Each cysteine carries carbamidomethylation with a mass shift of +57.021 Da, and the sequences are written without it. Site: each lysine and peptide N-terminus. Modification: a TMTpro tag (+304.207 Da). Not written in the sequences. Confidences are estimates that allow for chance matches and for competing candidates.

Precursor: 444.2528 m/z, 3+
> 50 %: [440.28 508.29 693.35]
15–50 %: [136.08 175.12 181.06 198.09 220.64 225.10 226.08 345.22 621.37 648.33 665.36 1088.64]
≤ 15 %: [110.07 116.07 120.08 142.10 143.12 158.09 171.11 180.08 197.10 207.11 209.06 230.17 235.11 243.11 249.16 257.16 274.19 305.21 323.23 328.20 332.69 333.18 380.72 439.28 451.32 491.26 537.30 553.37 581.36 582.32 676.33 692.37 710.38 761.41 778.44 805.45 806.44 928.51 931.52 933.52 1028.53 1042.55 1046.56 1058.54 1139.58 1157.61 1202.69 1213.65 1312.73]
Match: QNYLYAVR
Probability: 99%
Modifications: only the fixed ones
Mass error: -0.0 ppm
Bond coverage: 5 of 7
Organism: Rattus norvegicus
Neutral mass: 1329.737 Da
Residues the ladder does not order: Q1-Y3
Peaks accounted for: 175.12 [y1], 274.19 [y2], 345.22 [y3], 508.29 [y4], 621.37 [y5], 710.38 [b3], 158.09 [y1-NH3], 257.16 [y2-NH3], 328.20 [y3-NH3], 491.26 [y4-NH3], 692.37 [b3-H2O], 693.35 [b3-NH3], 805.45 [b4-H2O], 806.44 [b4-NH3], 143.12 [AV-CO internal], 171.11 [AV internal], 207.11 [YA-CO internal], 235.11 [YA internal], 136.08 [Imm-Y], 305.21 [intact tag]

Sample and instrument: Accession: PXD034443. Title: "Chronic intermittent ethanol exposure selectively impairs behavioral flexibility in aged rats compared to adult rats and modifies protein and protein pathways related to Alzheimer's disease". The sample derives from Rattus norvegicus. Experimental condition: material: hippocampus; time: young adult (8 weeks old at start); tmt mix: ethanol gavage and water gavage rats; fraction: 8. The peptides come from proteins digested with trypsin. Data were collected on Q Exactive HF.